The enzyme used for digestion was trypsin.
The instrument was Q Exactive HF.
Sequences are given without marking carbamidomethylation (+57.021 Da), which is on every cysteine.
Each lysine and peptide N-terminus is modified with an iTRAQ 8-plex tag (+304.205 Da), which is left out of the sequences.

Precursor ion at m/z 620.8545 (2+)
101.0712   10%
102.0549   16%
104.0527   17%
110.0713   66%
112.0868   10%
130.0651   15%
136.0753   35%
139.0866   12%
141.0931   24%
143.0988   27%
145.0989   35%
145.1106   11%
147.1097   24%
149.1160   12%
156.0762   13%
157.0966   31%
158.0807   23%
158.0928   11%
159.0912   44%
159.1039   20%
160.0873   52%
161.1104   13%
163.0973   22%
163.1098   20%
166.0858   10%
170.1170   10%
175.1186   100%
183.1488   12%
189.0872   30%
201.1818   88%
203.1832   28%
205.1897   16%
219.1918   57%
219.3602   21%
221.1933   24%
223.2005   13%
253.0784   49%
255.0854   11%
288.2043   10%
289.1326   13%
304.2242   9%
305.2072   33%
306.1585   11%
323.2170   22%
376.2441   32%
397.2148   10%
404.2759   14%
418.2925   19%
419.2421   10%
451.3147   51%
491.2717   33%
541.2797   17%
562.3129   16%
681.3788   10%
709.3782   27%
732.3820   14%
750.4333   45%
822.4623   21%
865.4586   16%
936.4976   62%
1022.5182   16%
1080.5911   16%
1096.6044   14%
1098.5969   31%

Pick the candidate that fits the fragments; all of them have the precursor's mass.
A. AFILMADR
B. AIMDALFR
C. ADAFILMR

C: ADAFILMR.

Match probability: 0.99
Identified fragments: 104.0527 (imm M) | 112.0868 (imm R-NH3) | 158.0928 (y1-NH3+) | 175.1186 (y1+) | 289.1326 (y2-NH3+) | 306.1585 (y2+) | 376.2441 (b1+) | 419.2421 (y3+) | 491.2717 (b2+) | 562.3129 (b3+) | 709.3782 (b4+) | 750.4333 (y6+) | 822.4623 (b5+) | 865.4586 (y7+)